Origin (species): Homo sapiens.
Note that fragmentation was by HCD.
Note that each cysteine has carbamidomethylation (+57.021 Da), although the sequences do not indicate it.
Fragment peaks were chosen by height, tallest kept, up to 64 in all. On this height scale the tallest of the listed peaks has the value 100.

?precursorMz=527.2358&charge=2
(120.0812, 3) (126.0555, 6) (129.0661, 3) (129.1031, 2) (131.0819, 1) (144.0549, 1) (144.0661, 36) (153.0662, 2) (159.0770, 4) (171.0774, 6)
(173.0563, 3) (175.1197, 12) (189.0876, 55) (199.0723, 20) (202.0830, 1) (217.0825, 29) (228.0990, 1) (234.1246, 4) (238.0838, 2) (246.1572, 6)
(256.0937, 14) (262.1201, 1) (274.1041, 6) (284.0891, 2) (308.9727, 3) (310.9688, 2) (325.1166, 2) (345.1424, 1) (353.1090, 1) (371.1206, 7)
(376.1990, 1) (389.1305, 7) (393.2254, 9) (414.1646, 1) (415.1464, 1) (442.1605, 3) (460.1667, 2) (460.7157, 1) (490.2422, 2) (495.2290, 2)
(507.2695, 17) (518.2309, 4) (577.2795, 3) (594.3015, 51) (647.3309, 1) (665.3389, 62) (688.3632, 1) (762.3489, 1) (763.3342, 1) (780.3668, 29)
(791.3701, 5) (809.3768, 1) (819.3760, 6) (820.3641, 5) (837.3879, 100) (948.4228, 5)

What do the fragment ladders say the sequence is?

For the precursor at m/z 527.2358 in charge state 2+, the neutral mass is 1052.457 Da.

y ions: C-terminus first, starting mass water plus a proton (19.018):
y1 175.1197: +156.1019 = R
y2 246.1572: +71.0375 = A
y3 393.2254: +147.0682 = F
y4 507.2695: +114.0441 = N
y5 594.3015: +87.0320 = S
y6 665.3389: +71.0374 = A
y7 780.3668: +115.0279 = D
y8 837.3879: +57.0211 = G
Remainder from the last y ion to MH+: 216.08 = a gap that fits D + T, or E + S (order open)

b series read N-terminus first; origin at a proton (1.007):
b2 217.0825: +216.0752 = a gap that fits D + T, or E + S (order open)
b3 274.1041: +57.0216 = G
b4 389.1305: +115.0264 = D
b5 460.1667: +71.0362 = A

These steps get as far as <gap 216.0752>GDASNFAR, leaving the gaps open.

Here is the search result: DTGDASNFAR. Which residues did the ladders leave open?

DT weighs 216.075, for the gap of 216.0752.
Total: 1052.452 Da calculated, 1052.457 Da from the precursor.

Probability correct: 99%
Peaks accounted for:
ion	m/z
y1	175.1197
y2	246.1572
y3	393.2254
y4	507.2695
y5	594.3015
y6	665.3389
y7	780.3668
y8	837.3879
b2	217.0825
b3	274.1041
b4	389.1305
b5	460.1667
y3-NH3	376.1990
y4-NH3	490.2422
y5-NH3	577.2795
y6-H2O	647.3309
y7-H2O	762.3489
y7-NH3	763.3342
y8-H2O	819.3760
y8-NH3	820.3641
y9-H2O++	460.7157
b2-H2O	199.0723
b3-H2O	256.0937
b4-H2O	371.1206
b5-H2O	442.1605
a2	189.0876
precursor-H2O++	518.2309
internal TG-CO	131.0819
internal TG	159.0770
internal GD	173.0563
internal SN	202.0830
internal NF-CO	234.1246
internal NF	262.1201
internal TGDA	345.1424
imm. F	120.0812